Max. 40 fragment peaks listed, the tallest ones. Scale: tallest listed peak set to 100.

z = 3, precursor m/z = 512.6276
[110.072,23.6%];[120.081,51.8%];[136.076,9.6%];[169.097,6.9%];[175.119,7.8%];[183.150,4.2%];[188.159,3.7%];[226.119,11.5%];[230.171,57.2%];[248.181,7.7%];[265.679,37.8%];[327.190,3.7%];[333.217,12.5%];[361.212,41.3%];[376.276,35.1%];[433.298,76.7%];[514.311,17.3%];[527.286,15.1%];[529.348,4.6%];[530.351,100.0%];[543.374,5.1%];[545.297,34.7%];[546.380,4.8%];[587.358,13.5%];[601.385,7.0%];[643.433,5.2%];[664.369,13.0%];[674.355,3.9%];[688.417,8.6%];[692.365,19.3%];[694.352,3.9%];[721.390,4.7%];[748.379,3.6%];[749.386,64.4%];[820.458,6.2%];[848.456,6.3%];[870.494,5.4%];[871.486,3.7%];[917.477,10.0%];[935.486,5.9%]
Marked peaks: 120.081 F immonium; 169.097 internal-AP; 226.119 internal-APG; 230.171 tag ion; 265.679 y3²⁺; 333.217 a1; 361.212 b1; 376.276 y1; 433.298 y2; 527.286 b3-H2O; 530.351 y3; 545.297 b3; 601.385 y4; 664.369 a4; 674.355 b4-H2O; 688.417 y5; 692.365 b4; 721.390 a5; 749.386 b5; 820.458 a6; 848.456 b6; 917.477 b7-H2O; 935.486 b7
Match: [+229.1629]-MPSFGVSAPGK[+229.1629], probability 99%
Mods: a TMT 6/10/11-plex tag on the N-terminus and a TMT 6/10/11-plex tag on K11
Molecular formula: C64[13C]8H116N14[15N]2O18S
Calculated mass: 1534.8583 Da
Bonds covered: 9 of 10
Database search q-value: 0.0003
Protein: Protein AHNAK2 (AHNAK2, Q8IVF2)
Organism: Homo sapiens
Residues whose order the peaks leave open: P2-S3

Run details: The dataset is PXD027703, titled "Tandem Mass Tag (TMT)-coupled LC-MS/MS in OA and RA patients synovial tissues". Origin (species): Homo sapiens. Experimental condition: run type: fraction series; material: synovial tissue; mixed groups: rheumatoid arthritis pools and osteoarthritis pools; extract: high pH reversed-phase peptide fraction. Proteolytic enzyme: trypsin. Mass spectrometer: Q Exactive. Fragmentation method: HCD.